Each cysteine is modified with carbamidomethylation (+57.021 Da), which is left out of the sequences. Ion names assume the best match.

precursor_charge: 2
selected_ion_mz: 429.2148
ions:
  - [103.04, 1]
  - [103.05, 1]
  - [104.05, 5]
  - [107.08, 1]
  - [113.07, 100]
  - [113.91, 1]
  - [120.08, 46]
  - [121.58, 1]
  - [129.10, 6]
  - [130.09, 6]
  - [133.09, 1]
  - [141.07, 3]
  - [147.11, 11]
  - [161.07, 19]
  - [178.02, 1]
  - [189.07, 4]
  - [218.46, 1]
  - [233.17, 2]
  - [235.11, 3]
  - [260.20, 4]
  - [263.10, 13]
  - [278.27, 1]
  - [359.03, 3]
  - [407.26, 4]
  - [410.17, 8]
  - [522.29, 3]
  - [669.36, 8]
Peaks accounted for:
147.11 → y1
260.20 → y2
407.26 → y3
522.29 → y4
669.36 → y5
189.07 → b2
129.10 → y1-H2O
130.09 → y1-NH3
161.07 → a2
235.11 → internal-FD-CO
263.10 → internal-FD
410.17 → internal-FDF
104.05 → imm M
120.08 → imm F
First choice: GMFDFIK
Confidence: 0.99
Alternative assignments: none close
Modifications: none
Precursor error: -0.3 ppm
Explained intensity: 54%
Backbone bonds with an ion: 5 of 6
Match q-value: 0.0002
Source protein: Potassium binding protein Kbp (lysM, Q0KCT9)
Taxon: Cupriavidus necator
Measured neutral mass: 856.415 Da

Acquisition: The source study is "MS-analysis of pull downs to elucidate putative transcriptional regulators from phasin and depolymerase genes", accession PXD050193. The origin of the sample is Cupriavidus necator H16. Biotinylated promoter DNA on streptavidin magnetic beads pulled down proteins from French-press lysates. Eluates were separated by SDS-PAGE, then in-gel reduced, alkylated and trypsin-digested, and desalted on C18 StageTips. Analysis used a 50 cm C18 nanoLC column on a Q Exactive HF, DDA top10 HCD. Recorded for this sample: strain: Re2058/pCB113 (derived from H16); material: promoter pull-down eluate from crude protein extract; medium: mineral salts medium with canola oil and urea; treatment: promoter DNA pull-down. The digest was prepared with trypsin. What were the spectra measured on? Q Exactive HF. These are deconvoluted peaks, so an ion of higher charge, the precursor included, can appear at its 1+ m/z.